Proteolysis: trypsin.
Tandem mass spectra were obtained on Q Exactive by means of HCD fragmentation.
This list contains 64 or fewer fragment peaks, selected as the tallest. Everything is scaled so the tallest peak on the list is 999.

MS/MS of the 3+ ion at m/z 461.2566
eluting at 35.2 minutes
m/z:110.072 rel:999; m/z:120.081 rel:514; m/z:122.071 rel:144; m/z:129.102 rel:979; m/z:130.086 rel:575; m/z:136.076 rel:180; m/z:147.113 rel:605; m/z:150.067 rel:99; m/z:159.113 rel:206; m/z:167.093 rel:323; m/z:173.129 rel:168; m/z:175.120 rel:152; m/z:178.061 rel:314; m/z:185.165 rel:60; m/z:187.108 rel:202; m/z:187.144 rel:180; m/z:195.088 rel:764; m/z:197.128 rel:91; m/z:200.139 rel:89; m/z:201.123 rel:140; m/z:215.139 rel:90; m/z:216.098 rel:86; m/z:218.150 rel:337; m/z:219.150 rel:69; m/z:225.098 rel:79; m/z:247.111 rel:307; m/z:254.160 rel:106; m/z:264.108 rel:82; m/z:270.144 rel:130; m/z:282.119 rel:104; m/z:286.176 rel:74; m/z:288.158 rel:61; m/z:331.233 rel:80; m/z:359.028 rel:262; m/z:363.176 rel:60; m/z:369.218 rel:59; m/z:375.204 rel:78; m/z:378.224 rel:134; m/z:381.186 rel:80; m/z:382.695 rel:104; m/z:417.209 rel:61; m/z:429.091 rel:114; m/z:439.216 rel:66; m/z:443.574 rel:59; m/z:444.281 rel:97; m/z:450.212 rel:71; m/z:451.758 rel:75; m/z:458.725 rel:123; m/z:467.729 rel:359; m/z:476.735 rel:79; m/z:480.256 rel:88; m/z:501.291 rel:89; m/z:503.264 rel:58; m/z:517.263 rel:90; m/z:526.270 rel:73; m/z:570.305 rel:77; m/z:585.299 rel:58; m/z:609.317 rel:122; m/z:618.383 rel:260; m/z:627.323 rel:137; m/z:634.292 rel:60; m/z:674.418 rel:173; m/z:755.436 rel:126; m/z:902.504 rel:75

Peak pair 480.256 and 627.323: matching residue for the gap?
The step is 147.067; phenylalanine (F) has residue mass 147.068 and matches it.

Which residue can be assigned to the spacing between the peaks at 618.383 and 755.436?
With a residue mass of 137.059, histidine (H) matches the gap of 137.053.

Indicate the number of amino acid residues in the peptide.
A total of 13 residues.

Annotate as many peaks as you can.
imm. H 110.072
y1-H2O 129.102
b2 195.088
y1 147.113
y1-NH3 130.086
imm. F 120.081
b9-H2O++ 467.729
y2 218.150
a2 167.093
y6 618.383
SV-CO internal 159.113
SV internal 187.108
y2-NH3 201.123
b6 627.323
y7++ 378.224
STV-H2O internal 270.144
y7 755.436
b6-H2O 609.317
b7++ 382.695
b3 282.119
b10-H2O++ 517.263
y9++ 501.291
y2-H2O 200.139
b5 480.256
b3-H2O 264.108
y3 331.233
b4 381.186
b9++ 476.735
HS internal 225.098
y8 902.504
y8++ 451.758
SVV internal 286.176
b10++ 526.270
b8-H2O++ 417.209
STV internal 288.158
b4-H2O 363.176
y7-H2O++ 369.218

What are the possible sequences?
1. GHSVVFHSTVIAK (prob. 0.99)

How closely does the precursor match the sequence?
A theoretical m/z of 461.2577 puts the error at -2.5 ppm.

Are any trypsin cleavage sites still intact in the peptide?
The peptide contains none.